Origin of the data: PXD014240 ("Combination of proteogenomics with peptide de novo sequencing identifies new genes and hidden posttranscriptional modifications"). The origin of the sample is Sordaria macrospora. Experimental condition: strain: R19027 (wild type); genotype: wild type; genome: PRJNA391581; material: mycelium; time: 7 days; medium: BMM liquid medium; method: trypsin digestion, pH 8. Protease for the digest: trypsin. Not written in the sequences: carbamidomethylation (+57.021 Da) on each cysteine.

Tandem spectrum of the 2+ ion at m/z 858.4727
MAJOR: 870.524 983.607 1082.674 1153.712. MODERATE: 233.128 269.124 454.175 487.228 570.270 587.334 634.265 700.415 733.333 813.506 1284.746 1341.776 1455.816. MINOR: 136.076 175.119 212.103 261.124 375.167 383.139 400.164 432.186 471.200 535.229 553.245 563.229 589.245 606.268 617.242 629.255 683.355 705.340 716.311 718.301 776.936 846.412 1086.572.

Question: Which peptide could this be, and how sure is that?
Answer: YPNGMAVLGLLPLAMR (prob. 0.99)

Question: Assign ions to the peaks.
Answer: imm(Y) at 136.076, y1 at 175.119, int(PN) at 212.103, a2 at 233.128, b2 at 261.124, int(PNG) at 269.124, b3 at 375.167, int(PNGM) at 400.164, b4 at 432.186, int(PNGMA) at 471.200, a5 at 535.229, b5 at 563.229, int(PNGMAV) at 570.270, y5 at 587.334, a6 at 606.268, b6-NH3 at 617.242, b6 at 634.265, y6 at 700.415, a7 at 705.340, b7-NH3 at 716.311, b7 at 733.333, y15 2+ at 776.936, y7 at 813.506, b8 at 846.412, y8 at 870.524, y9 at 983.607, y10 at 1082.674, y11 at 1153.712, y12 at 1284.746, y13 at 1341.776, y14 at 1455.816

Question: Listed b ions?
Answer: b2, b3, b4, b5, b6, b7 and b8.

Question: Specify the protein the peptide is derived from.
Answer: Sulfate adenylyltransferase (MET3, A0A8S8ZFK8), residues 251 to 266.

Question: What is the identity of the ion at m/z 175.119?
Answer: At m/z 175.119 the ion is y1, which denotes the last residue (R), charge 1+.

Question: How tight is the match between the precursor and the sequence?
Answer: Expected m/z 858.4704; deviation +2.7 ppm.